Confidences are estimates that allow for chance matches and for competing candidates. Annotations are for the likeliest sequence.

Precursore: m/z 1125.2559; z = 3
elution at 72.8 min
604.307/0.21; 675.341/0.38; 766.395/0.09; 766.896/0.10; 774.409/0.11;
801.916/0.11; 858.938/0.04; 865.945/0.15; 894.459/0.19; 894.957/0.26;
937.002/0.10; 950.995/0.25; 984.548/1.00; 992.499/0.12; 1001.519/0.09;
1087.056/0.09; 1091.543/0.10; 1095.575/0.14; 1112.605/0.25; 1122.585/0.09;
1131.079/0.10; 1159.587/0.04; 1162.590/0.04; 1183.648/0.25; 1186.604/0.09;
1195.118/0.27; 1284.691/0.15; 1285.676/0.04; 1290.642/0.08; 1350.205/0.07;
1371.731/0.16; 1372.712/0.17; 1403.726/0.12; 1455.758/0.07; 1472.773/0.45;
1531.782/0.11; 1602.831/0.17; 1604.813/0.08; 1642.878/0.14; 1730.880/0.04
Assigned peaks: y7 (604.307), y8 (675.341), b16²⁺ (766.395), b16²⁺ M+1 (766.896), y9 (774.409), b17²⁺ (801.916), b18²⁺ (865.945), b19²⁺ (894.459), b19²⁺ M+1 (894.957), b20²⁺ (950.995), y11 (984.548), b21²⁺ (1001.519), b23-NH3²⁺ (1087.056), b12 (1091.543), b23²⁺ (1095.575), y12 (1112.605), b24-NH3²⁺ (1122.585), b24²⁺ (1131.079), b13 (1162.590), y13 (1183.648), b25-NH3²⁺ (1186.604), b25²⁺ (1195.118), y14 (1284.691), b14 (1290.642), y15 (1371.731), b15 (1403.726), y16-NH3 (1455.758), y16 (1472.773), b16 (1531.782), b17 (1602.831), b35-H2O²⁺ (1604.813), y18 (1642.878), b18 (1730.880)
Peptide call: APPSSSVTGAHVAQIQAQGITSTAQPLVAGTANGGK isolated at M+1
Reliability: 90%
Close rivals: none found
Molecular formula: C143H238N44O50
Theoretical neutral mass: 3371.7433 Da
Matched intensity: 91%
Source protein: Chromodomain-helicase-DNA-binding protein 8 (CHD8, Q9HCK8)
Protein positions: 164-199
Organism: Homo sapiens
Observed mass: 3372.746 Da (M+1 peak)
Residues the ladder does not order: A1-V12, P26-L27, G30-K36

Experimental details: Biological source: Homo sapiens. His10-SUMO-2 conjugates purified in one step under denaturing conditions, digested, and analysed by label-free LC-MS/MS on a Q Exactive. Protease used: trypsin. The spectra were recorded with HCD fragmentation.